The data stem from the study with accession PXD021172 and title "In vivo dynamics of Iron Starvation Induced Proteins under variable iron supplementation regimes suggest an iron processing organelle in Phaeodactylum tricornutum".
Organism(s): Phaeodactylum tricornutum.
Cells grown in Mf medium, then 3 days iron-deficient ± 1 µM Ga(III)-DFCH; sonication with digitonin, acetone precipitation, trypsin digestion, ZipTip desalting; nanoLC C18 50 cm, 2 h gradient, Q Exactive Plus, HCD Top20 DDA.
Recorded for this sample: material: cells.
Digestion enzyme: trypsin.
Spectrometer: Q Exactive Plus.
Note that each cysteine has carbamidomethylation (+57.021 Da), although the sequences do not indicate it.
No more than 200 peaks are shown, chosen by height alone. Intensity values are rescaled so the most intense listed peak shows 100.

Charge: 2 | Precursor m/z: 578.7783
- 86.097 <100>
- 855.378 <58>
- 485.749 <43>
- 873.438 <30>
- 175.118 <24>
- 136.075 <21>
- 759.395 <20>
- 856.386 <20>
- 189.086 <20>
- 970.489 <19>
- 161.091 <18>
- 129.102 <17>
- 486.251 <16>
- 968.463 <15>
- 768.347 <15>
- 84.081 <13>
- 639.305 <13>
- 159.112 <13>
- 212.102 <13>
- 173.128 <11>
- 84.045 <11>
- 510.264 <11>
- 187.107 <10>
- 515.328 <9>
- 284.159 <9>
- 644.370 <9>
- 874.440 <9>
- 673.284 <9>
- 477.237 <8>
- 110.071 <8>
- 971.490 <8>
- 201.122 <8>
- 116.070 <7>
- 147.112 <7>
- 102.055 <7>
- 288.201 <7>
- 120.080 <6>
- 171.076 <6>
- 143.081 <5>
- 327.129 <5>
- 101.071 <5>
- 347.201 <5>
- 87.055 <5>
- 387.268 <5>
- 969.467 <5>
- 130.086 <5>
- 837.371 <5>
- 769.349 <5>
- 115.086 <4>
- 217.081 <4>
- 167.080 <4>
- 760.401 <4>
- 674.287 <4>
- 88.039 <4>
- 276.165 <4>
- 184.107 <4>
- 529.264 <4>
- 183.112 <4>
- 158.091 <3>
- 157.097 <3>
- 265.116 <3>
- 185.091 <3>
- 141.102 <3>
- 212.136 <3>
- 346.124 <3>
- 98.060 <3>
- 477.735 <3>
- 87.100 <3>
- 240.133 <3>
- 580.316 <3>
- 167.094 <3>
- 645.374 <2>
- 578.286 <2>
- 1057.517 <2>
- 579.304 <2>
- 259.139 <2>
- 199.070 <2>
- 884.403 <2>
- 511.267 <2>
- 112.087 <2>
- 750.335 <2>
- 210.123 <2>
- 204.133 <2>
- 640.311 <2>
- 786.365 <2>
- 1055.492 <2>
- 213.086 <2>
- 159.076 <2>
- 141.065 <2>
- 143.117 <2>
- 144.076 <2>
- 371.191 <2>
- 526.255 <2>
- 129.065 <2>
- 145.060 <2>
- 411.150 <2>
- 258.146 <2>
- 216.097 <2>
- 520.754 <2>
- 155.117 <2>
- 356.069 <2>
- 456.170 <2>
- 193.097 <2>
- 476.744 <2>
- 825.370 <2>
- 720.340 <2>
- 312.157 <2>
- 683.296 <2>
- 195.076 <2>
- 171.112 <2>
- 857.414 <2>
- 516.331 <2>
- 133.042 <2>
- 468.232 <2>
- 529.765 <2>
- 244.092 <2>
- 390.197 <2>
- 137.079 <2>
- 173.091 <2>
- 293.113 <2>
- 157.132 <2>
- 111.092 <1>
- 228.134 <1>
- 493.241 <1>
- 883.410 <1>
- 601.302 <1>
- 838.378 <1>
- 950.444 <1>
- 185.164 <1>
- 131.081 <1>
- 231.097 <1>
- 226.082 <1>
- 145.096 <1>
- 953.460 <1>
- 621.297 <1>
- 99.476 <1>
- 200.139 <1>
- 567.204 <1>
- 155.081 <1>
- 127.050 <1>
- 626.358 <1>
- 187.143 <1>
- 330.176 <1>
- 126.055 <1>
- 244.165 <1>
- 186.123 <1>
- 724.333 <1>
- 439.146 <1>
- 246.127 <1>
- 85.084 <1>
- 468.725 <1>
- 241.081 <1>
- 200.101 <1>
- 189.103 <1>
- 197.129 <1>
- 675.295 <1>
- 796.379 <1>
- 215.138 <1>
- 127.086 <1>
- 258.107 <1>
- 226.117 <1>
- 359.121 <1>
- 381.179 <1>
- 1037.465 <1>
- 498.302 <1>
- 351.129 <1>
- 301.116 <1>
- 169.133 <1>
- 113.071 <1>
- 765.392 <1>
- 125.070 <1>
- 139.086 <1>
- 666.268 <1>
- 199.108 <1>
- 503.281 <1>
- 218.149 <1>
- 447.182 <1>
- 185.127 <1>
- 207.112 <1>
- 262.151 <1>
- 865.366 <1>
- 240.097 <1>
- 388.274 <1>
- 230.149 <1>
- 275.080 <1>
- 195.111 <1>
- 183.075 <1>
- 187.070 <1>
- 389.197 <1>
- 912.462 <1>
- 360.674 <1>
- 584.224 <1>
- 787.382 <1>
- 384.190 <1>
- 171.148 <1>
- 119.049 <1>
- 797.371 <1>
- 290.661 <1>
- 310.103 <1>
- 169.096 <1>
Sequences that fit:
1) TSISEEYATR	firm
Formula: C48H77N13O20
Theoretical neutral mass: 1155.5408 Da
Precursor mass error: +1.1 ppm
Cleavages seen: 9 of 9
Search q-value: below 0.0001
Protein's organism: Phaeodactylum tricornutum
Peak annotations: 175.12 [y1] | 276.17 [y2] | 347.20 [y3] | 510.26 [y4] | 639.31 [y5] | 768.35 [y6] | 855.38 [y7] | 968.46 [y8] | 1055.49 [y9] | 189.09 [b2] | 389.20 [b4] | 158.09 [y1-NH3] | 259.14 [y2-NH3] | 330.18 [y3-NH3] | 493.24 [y4-NH3] | 621.30 [y5-H2O] | 750.34 [y6-H2O] | 837.37 [y7-H2O] | 950.44 [y8-H2O] | 171.08 [b2-H2O] | 284.16 [b3-H2O] | 371.19 [b4-H2O] | 161.09 [a2] | 145.10 [int AT-CO] | 155.08 [int AT-H2O] | 173.09 [int AT] | 173.13 [int SI-CO] | 183.11 [int SI-H2O] | 199.07 [int SE-H2O] | 201.12 [int SI] | 217.08 [int SE] | 265.12 [int EY-CO] | 293.11 [int EY] | 346.12 [int SEE] | 84.05 [imm. E-H2O] | 86.10 [imm. L/I] | 102.06 [imm. E] | 112.09 [imm. R-NH3] | 136.08 [imm. Y] | 87.10 [imm. L/I M+1] | 137.08 [imm. Y M+1] | 511.27 [y4 M+1] | 640.31 [y5 M+1] | 769.35 [y6 M+1] | 838.38 [y7-H2O M+1] | 856.39 [y7 M+1] | 969.47 [y8 M+1]
Probable co-eluting peptide: VSPNDEQVIR, charge 2, m/z 578.80; its peaks: 187.11 [b2] | 288.20 [y2] | 387.27 [y3] | 515.33 [y4] | 644.37 [y5] | 759.40 [y6] | 873.44 [y7] | 970.49 [y8] | 1057.52 [y9]